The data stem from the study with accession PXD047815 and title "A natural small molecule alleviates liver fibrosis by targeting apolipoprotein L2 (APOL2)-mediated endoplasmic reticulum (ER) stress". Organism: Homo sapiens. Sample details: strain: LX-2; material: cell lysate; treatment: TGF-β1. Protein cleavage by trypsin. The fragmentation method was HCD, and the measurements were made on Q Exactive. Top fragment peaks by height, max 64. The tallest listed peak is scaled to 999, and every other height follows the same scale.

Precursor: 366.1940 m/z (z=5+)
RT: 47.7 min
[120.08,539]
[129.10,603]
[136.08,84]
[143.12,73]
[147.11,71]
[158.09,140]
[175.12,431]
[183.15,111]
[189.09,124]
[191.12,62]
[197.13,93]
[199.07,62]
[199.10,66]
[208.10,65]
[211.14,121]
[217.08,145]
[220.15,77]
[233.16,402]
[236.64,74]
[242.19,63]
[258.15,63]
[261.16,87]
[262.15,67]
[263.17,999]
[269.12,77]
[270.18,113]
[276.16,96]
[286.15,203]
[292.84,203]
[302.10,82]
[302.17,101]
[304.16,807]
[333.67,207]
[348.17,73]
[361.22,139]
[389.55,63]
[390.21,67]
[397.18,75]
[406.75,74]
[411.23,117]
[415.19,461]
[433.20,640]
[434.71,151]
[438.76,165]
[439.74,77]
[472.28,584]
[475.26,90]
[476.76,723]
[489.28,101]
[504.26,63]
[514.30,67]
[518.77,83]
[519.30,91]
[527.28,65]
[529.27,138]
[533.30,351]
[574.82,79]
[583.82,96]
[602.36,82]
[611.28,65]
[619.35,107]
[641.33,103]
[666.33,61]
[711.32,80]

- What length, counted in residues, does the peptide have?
  Its length is 15 residues.

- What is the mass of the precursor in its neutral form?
  Neutral mass = 5 × (m/z − 1.00728) = 1825.934 Da.

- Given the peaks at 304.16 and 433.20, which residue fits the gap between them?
  They sit 129.04 apart, and that matches glutamate (E) (residue mass 129.04).

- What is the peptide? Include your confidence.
  LKNKHEAMITDLEER (0.99)

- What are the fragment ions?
  y1 175.12
y2 304.16
y3 433.20
b2 242.19
b7++ 411.23
b8++ 476.76
b9++ 533.30
b10++ 583.82
b10+++ 389.55
b11++ 641.33
y1-NH3 158.09
y2-H2O 286.15
y3-H2O 415.19
y3-H2O++ 208.10
b10-H2O++ 574.82